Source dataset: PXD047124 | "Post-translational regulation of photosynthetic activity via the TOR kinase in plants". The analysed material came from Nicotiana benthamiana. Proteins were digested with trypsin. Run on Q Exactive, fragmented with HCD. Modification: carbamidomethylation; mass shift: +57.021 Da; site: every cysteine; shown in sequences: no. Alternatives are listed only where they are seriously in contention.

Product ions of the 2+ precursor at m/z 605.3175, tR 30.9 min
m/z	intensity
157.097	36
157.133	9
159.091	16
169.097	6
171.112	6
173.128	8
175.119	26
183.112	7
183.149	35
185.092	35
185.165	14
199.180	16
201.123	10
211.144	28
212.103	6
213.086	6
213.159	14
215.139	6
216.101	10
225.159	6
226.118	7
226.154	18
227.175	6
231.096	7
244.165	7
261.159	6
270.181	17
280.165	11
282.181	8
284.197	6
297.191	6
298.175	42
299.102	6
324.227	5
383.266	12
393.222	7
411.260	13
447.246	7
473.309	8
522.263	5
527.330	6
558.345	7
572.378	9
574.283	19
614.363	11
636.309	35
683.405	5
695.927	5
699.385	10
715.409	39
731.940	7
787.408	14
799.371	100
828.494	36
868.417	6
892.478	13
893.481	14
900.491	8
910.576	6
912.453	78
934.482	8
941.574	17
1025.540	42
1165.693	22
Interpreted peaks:
m/z 175.119: y(1)
m/z 393.222: y(3)
m/z 522.263: y(4)
m/z 636.309: y(5)
m/z 799.371: y(6)
m/z 912.453: y(7)
m/z 1025.540: y(8)
m/z 185.092: b(2)
m/z 298.175: b(3)
m/z 411.260: b(4)
m/z 280.165: b(3)-18
m/z 157.097: a(2)
m/z 270.181: a(3)
m/z 383.266: a(4)
m/z 183.149: PL-28 internal
m/z 199.180: LL-28 internal
m/z 211.144: PL internal
m/z 227.175: LL internal
m/z 324.227: PLL internal
Candidates, best first:
1. SPLLYNEAFR - very strong, 99%
Monoisotopic mass: 1208.6190 Da | Precursor error: +1.2 ppm | Cleavages seen: 7 of 9 | Measured neutral mass: 1208.620 Da | Residues whose order the peaks leave open: S1-P2, A8-F9